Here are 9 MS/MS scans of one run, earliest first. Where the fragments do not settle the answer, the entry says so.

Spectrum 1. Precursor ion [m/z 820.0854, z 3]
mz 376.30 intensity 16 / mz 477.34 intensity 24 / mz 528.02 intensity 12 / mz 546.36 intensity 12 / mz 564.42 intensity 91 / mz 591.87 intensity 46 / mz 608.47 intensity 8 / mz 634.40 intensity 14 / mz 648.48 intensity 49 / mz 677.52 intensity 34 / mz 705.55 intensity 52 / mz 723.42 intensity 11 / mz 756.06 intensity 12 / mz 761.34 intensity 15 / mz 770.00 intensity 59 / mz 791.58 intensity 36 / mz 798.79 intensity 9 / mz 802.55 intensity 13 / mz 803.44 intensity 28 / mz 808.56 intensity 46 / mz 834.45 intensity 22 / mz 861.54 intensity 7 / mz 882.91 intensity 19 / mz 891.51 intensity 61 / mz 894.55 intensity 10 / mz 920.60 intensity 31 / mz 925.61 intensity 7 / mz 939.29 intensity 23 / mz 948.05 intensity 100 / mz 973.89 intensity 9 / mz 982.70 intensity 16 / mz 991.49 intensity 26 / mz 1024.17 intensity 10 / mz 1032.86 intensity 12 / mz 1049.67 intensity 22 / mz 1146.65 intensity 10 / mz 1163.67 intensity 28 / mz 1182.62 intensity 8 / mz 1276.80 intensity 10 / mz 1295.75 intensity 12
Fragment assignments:
m/z 376.30: y1
m/z 477.34: y2
m/z 564.42: y3
m/z 677.52: y4
m/z 791.58: y5
m/z 920.60: y6
m/z 1049.67: y7
m/z 1163.67: y8
m/z 1276.80: y9
m/z 608.47: b3
m/z 723.42: b4
m/z 894.55: b6
m/z 528.02: b7^2
m/z 1182.62: b8
m/z 591.87: b8^2
m/z 1295.75: b9
m/z 648.48: b9^2
m/z 705.55: b10^2
m/z 770.00: b11^2
m/z 834.45: b12^2
m/z 891.51: b13^2
m/z 948.05: b14^2
m/z 991.49: b15^2
m/z 546.36: y3-H2O
m/z 1146.65: y8-NH3
m/z 982.70: b15-H2O^2
Peptide call: (tmt)-IQHN(deam)GNC(cam)QLNEENLSTK(tmt), 85%; or (tmt)-IQHNGN(deam)C(cam)QLNEENLSTK(tmt), 5%
Localization is not certain.
Chemical formula: C96[13C]8H170N28[15N]2O36S | Calculated mass: 2457.2324 Da | Bond coverage: 13 of 16 | Precursor neutral mass: 2457.234 Da

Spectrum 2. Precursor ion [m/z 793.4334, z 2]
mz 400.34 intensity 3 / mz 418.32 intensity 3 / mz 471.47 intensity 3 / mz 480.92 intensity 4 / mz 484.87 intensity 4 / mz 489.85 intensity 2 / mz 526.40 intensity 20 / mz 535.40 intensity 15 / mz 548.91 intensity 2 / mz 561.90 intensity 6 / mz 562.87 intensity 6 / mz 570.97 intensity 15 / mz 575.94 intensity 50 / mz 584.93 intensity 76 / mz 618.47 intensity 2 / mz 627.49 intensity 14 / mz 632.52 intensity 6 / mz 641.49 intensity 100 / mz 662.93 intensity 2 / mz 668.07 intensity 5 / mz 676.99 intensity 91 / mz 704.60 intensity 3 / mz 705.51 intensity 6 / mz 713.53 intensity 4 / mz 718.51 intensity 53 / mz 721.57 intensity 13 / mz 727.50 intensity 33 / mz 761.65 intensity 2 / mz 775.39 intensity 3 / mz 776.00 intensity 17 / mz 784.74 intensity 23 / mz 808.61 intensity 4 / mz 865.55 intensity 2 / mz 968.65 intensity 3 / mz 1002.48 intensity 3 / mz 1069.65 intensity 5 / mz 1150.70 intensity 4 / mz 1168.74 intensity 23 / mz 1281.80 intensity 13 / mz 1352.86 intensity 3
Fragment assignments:
m/z 418.32: y4
m/z 618.47: y6
m/z 865.55: y8
m/z 1002.48: y9
m/z 471.47: b2
m/z 721.57: b4
m/z 808.61: b5
m/z 968.65: b6
m/z 484.87: b6^2
m/z 1069.65: b7
m/z 535.40: b7^2
m/z 1168.74: b8
m/z 584.93: b8^2
m/z 1281.80: b9
m/z 641.49: b9^2
m/z 1352.86: b10
m/z 676.99: b10^2
m/z 727.50: b11^2
m/z 400.34: y4-H2O
m/z 704.60: b4-NH3
m/z 526.40: b7-H2O^2
m/z 1150.70: b8-H2O
m/z 575.94: b8-H2O^2
m/z 718.51: b11-H2O^2
m/z 784.74: parent-H2O^2
Peptide call: (tmt)-QLLHSC(cam)TVIATN, 99%
Chemical formula: C65[13C]4H117N18[15N]O21S | Calculated mass: 1584.8497 Da | Bond coverage: 10 of 11 | Precursor neutral mass: 1584.852 Da

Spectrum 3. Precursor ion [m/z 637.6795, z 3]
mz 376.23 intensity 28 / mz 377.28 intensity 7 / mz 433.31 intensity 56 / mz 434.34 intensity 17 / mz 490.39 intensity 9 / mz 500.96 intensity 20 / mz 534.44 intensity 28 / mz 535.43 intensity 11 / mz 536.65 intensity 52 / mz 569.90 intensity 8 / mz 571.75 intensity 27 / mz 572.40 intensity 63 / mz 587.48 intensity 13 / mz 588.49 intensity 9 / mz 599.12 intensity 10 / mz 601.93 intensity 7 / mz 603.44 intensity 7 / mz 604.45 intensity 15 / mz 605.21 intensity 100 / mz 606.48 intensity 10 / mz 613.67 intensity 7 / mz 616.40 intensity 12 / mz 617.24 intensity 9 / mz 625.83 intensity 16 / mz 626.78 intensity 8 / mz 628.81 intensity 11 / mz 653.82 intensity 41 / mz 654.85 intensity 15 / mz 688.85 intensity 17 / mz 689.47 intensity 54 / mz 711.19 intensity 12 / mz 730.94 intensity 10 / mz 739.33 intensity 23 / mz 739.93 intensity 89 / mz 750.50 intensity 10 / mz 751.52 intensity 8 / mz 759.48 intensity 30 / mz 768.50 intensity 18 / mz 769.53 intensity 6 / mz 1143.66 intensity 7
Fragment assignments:
m/z 376.23: y1
m/z 433.31: y2
m/z 534.44: y3
m/z 768.50: y5
m/z 500.96: b8^2
m/z 536.65: b9^2
m/z 571.75: b10^2
m/z 688.85: b12^2
m/z 739.33: b13^2
m/z 750.50: y5-H2O
m/z 490.39: a2
m/z 605.21: b3 or y4
m/z 653.82: y12^2 or b11^2
m/z 377.28: y1+i
m/z 434.34: y2+i
m/z 535.43: y3+i
m/z 769.53: y5+i
Peptide call: (tmt)-C(cam)QSLGGPAAAYATGK(tmt) via the M+1 peak, 90%
Chemical formula: C77[13C]8H138N20[15N]2O25S | Calculated mass: 1909.0133 Da | Bond coverage: 6 of 14 | Precursor neutral mass: 1910.017 Da (M+1 peak)

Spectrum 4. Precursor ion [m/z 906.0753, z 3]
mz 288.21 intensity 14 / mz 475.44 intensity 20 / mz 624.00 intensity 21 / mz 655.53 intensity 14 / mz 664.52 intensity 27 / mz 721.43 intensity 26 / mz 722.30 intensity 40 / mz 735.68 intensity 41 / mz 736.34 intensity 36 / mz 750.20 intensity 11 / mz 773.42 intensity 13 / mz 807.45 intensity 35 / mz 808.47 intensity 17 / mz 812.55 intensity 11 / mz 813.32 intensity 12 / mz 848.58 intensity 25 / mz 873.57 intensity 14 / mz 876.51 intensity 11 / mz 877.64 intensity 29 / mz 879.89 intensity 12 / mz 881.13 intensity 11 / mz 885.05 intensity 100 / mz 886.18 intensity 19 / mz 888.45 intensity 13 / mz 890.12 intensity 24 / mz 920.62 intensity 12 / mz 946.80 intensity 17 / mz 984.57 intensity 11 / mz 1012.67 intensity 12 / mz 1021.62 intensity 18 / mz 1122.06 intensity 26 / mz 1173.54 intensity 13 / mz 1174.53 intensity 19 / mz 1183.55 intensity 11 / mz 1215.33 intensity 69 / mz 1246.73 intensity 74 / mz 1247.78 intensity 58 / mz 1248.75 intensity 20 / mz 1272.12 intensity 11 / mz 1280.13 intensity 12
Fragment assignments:
m/z 475.44: y2
m/z 807.45: y5
m/z 920.62: y6
m/z 1021.62: y7
m/z 1246.73: y10
m/z 624.00: y10^2
m/z 1012.67: b6
m/z 655.53: b8^2
m/z 735.68: b9^2
m/z 984.57: a6
m/z 812.55: b11^2 or b4
m/z 808.47: y5+i
m/z 1247.78: y10+i
Peptide call: (tmt)-C(cam)MMC(cam)SLC(cam)HC(cam)PGATIGC(cam)DVK(tmt) via the M+1 peak, 99%
Chemical formula: C103[13C]8H185N29[15N]2O33S7 | Calculated mass: 2714.2005 Da | Bond coverage: 7 of 18 | Precursor neutral mass: 2715.204 Da (M+1 peak)

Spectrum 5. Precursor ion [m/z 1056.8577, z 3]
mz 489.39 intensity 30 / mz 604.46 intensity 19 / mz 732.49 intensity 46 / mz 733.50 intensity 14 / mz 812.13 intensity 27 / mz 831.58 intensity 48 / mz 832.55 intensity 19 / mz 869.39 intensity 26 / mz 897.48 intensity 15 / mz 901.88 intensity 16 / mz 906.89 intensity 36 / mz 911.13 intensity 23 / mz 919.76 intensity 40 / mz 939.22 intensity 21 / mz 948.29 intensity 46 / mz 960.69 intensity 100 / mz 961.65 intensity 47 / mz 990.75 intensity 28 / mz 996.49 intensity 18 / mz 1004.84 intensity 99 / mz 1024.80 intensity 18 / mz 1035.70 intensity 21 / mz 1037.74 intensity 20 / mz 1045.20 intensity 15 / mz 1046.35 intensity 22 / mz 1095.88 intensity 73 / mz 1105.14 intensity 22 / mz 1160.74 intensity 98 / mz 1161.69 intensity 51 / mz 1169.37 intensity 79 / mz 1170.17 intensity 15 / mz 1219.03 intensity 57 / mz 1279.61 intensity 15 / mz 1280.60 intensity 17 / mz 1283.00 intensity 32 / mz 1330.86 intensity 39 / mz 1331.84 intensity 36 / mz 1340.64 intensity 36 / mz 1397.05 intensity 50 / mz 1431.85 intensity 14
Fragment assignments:
m/z 489.39: y2
m/z 604.46: y3
m/z 732.49: y4
m/z 831.58: y5
m/z 960.69: y6
m/z 1160.74: y8
m/z 1330.86: y10
m/z 1431.85: y11
m/z 1279.61: y20^2
m/z 1280.60: b8
m/z 869.39: b12^2
m/z 919.76: b13^2
m/z 948.29: b14^2
m/z 1004.84: b15^2
m/z 1105.14: b17^2
m/z 1169.37: b18^2
m/z 1219.03: b19^2
m/z 1283.00: b20^2
m/z 1340.64: b21^2
m/z 1397.05: b22^2
m/z 911.13: b13-H2O^2
m/z 733.50: y4+i
m/z 832.55: y5+i
m/z 961.65: y6+i
m/z 1161.69: y8+i
m/z 1331.84: y10+i
Peptide call: (tmt)-HN(deam)EMTNC(cam)YTNQNTGLTVEVQDLK(tmt), 25%; or (tmt)-HNEMTN(deam)C(cam)YTNQNTGLTVEVQDLK(tmt), 25%; or (tmt)-HNEMTNC(cam)YTN(deam)QNTGLTVEVQDLK(tmt), 20%; or (tmt)-HNEMTNC(cam)YTNQN(deam)TGLTVEVQDLK(tmt), 10%
Precursor neutral mass: 3167.551 Da

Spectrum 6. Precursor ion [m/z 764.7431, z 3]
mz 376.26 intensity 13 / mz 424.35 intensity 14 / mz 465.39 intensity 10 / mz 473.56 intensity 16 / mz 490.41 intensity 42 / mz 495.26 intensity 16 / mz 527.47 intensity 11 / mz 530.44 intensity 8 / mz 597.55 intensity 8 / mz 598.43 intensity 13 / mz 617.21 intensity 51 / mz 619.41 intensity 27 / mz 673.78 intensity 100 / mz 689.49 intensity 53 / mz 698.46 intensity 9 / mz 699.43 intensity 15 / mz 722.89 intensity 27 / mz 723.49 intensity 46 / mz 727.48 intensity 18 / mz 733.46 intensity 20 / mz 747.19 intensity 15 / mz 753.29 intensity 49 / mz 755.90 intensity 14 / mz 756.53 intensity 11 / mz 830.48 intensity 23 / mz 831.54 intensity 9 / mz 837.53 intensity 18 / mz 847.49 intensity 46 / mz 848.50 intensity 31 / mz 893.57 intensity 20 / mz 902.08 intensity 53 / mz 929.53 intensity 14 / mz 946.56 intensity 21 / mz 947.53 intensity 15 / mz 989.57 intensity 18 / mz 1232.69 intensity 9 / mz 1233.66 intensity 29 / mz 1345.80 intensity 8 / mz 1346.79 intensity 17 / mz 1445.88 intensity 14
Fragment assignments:
m/z 376.26: y1
m/z 490.41: y2
m/z 619.41: y3
m/z 733.46: y4
m/z 847.49: y5
m/z 424.35: y5^2
m/z 946.56: y6
m/z 530.44: y7^2
m/z 527.47: b3
m/z 598.43: b4
m/z 727.48: b5
m/z 989.57: b7
m/z 1233.66: b9
m/z 617.21: b9^2
m/z 1346.79: b10
m/z 673.78: b10^2
m/z 1445.88: b11
m/z 723.49: b11^2
m/z 837.53: b13^2
m/z 902.08: b14^2
m/z 830.48: y5-NH3
m/z 929.53: y6-NH3
m/z 831.54: y5-NH3+i
m/z 848.50: y5+i
m/z 947.53: y6+i
Peptide call: (tmt)-VVVAEN(deam)FDEIVNNENK(tmt), 95%
Chemical formula: C95[13C]8H164N22[15N]2O34 | Calculated mass: 2291.2051 Da | Bond coverage: 11 of 15 | Precursor neutral mass: 2291.207 Da

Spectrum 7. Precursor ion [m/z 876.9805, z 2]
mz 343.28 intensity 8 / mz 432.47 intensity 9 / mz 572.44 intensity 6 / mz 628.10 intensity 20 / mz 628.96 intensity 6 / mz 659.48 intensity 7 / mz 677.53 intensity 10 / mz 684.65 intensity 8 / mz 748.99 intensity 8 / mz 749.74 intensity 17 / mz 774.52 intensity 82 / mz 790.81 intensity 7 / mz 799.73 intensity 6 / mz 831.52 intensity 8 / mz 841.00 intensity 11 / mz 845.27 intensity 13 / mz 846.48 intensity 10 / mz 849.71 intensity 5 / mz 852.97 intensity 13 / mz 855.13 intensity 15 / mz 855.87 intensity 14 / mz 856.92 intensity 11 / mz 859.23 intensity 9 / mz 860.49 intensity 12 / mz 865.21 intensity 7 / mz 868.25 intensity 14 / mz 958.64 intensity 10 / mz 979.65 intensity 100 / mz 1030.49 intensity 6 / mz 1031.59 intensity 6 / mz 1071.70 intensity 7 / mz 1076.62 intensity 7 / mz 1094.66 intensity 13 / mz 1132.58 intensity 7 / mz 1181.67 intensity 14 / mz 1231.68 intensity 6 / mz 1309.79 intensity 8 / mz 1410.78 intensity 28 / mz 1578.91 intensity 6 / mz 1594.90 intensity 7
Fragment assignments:
m/z 979.65: y8
m/z 1094.66: y9
m/z 1181.67: y10
m/z 1309.79: y11
m/z 1410.78: y12
m/z 343.28: b1
m/z 572.44: b3
m/z 659.48: b4
m/z 774.52: b5
m/z 958.64: b7
m/z 1071.70: b8
m/z 1231.68: b9
m/z 1578.91: b12
m/z 1076.62: y9-H2O
m/z 868.25: parent-H2O^2
Peptide call: (tmt)-ITQSN(deam)AILC(cam)YIAR, 99%
Chemical formula: C74[13C]4H130N19[15N]O23S | Calculated mass: 1751.9443 Da | Bond coverage: 9 of 12 | Precursor neutral mass: 1751.946 Da

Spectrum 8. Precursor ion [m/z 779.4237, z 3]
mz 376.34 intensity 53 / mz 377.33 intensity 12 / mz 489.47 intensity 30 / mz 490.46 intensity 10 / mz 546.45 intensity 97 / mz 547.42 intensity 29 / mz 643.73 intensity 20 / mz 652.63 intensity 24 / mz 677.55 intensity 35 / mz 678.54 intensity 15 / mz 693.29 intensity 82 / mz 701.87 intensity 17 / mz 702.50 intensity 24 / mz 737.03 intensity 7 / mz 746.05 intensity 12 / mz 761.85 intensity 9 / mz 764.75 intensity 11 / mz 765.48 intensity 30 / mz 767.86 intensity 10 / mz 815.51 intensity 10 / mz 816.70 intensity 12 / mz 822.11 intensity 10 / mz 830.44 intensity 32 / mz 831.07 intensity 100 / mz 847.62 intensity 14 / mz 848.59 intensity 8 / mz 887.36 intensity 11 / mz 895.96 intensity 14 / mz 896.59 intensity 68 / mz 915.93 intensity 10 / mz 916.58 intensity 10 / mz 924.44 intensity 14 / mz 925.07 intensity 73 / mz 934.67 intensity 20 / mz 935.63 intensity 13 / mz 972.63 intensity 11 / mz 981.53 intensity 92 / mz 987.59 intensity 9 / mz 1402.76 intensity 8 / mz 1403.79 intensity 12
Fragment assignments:
m/z 376.34: y1
m/z 489.47: y2
m/z 546.45: y3
m/z 677.55: y4
m/z 847.62: y6
m/z 934.67: y7
m/z 761.85: y13^2
m/z 815.51: b7
m/z 916.58: b8
m/z 987.59: b9
m/z 652.63: b12^2
m/z 1402.76: b13
m/z 830.44: b16^2
m/z 895.96: b17^2
m/z 924.44: b18^2
m/z 377.33: y1+i
m/z 490.46: y2+i
m/z 547.42: y3+i
m/z 678.54: y4+i
m/z 848.59: y6+i
m/z 935.63: y7+i
Peptide call: (tmt)-EGGAN(deam)GVTATNTVSGLMGLK(tmt), 80%
Precursor neutral mass: 2335.249 Da

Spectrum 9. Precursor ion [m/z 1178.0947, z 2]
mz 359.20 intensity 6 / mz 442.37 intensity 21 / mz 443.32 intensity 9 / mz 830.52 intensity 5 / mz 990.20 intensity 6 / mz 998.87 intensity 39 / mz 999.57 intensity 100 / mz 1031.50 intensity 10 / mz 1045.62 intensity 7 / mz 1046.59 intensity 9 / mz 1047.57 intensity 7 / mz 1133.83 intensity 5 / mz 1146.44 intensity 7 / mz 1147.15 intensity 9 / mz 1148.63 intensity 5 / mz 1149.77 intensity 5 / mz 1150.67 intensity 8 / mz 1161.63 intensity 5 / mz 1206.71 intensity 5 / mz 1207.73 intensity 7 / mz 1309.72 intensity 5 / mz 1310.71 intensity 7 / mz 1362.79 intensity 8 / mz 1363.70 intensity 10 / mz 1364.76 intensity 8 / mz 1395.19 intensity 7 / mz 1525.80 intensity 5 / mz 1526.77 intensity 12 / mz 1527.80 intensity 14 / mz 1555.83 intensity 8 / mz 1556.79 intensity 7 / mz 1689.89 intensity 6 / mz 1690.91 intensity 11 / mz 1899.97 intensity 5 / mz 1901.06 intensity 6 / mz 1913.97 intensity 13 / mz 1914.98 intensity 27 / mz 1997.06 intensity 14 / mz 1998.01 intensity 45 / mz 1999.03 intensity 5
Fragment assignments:
m/z 442.37: y4
m/z 1045.62: y9
m/z 359.20: b1
m/z 1148.63: b8
m/z 1031.50: b7-H2O
Peptide call: (tmt)-EPPLYYGVC(cam)PVYEDVPAR via the M+2 peak, 60%; or (tmt)-PDNFIFGQC(cam)GAGNNWAK(tmt) via the M+1 peak, 15%
More than one sequence is compatible with the scan.
Precursor neutral mass: 2354.175 Da (M+2 peak)

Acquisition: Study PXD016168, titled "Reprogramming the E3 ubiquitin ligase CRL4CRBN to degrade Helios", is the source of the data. The sample was prepared from Homo sapiens. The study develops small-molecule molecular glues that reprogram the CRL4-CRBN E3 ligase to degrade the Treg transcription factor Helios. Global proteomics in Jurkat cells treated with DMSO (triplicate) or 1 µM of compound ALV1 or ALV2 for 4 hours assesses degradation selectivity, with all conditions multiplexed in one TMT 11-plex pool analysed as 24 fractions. Conditions of this sample: run type: fraction series; strain: Jurkat; material: cells; health: T-cell acute lymphoblastic leukemia cell line; time: 4 hours; tmt channels: vehicle (DMSO) x3, ALV1 1 µM, ALV2 1 µM; fraction: 11. Digestion enzyme: trypsin. Note that the data were acquired on Orbitrap Fusion Lumos with CID fragmentation. Fragment masses are of low resolution, good to about 0.5 m/z.